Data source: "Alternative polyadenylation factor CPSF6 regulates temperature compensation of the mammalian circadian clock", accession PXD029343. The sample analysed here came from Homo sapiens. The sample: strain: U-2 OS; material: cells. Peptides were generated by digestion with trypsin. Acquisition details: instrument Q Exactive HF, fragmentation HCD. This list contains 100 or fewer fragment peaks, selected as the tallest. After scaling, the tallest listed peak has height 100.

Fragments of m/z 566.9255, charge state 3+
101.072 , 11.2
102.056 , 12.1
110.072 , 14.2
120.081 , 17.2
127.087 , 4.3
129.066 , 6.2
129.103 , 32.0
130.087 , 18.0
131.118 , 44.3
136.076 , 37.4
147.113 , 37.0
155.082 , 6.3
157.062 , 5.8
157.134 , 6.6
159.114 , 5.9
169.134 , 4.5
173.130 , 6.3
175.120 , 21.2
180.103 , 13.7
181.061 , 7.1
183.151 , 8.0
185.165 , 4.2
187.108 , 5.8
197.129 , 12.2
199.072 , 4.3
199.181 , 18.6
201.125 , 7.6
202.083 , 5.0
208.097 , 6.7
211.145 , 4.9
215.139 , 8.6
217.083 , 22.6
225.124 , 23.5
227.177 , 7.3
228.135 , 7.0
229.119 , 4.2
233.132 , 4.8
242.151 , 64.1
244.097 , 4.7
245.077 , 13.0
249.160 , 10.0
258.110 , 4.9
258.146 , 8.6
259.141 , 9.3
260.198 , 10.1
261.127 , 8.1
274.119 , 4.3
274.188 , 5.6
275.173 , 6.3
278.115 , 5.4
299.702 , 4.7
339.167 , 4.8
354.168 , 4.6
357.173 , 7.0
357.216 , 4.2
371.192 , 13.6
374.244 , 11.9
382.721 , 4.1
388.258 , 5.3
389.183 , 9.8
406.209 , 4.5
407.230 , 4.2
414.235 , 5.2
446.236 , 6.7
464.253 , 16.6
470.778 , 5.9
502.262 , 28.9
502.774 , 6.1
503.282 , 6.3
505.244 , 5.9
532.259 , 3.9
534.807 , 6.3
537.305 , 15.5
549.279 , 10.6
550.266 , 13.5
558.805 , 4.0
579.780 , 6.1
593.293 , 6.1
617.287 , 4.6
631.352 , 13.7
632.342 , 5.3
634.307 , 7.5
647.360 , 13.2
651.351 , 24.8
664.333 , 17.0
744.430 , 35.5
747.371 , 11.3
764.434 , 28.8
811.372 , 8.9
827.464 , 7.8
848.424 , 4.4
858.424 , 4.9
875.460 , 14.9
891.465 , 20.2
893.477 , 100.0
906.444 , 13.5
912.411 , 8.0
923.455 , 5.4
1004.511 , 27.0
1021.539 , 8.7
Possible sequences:
- DENSVELTM[Oxidation]AEGPYK | firm, 99%
Mods: oxidation on M9
Elemental formula: C71H111N17O29S
Theoretical neutral mass: 1697.7454 Da
Error: +5.4 ppm
Backbone bonds with an ion: 8 of 14
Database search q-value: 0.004
Neutral mass: 1697.755 Da
Peak identities: 147.113 is y1+ +K | 407.230 is y3+ +PY | 464.253 is y4+ +G | 593.293 is y5+ +E | 664.333 is y6+ +A | 811.372 is y7+ +M[Oxidation] | 912.411 is y8+ +T | 245.077 is b2+ +DE | 129.103 is y1-H2O+ | 130.087 is y1-NH3+ | 747.371 is y7-CH4SO+ | 848.424 is y8-CH4SO+ | 217.083 is a2+ | 102.056 is immonium E | 136.076 is immonium Y